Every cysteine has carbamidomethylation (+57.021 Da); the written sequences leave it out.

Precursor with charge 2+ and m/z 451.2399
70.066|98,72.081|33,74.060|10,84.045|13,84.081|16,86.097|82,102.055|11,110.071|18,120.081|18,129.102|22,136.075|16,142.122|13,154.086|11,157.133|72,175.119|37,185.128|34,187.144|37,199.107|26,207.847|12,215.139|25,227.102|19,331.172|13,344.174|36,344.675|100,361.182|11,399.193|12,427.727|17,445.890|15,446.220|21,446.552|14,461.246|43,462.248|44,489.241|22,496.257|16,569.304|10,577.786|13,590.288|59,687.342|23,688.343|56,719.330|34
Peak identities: imm P (70.066), imm T (74.060), imm E-H2O (84.045), imm L/I (86.097), imm E (102.055), y1 (175.119), a2 (187.144), b2 (215.139), y7(2+) (344.174), y5 (461.246), y6 (590.288), y7 (687.342)
Leading candidate: LTPEGAGTR [99%]
Chemical formula: C37H64N12O14
Monoisotopic mass: 900.4665 Da
Precursor error: -1.4 ppm
Matched intensity: 40%
Cleavages seen: 4 of 8
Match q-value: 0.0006
Taxon: Amycolatopsis mediterranei
Measured neutral mass: 900.465 Da

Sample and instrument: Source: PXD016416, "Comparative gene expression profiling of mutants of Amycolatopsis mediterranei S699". Source organism: Amycolatopsis mediterranei S699. The sample: material: cells. Proteins were proteolysed with trypsin. MS/MS acquired on Q Exactive.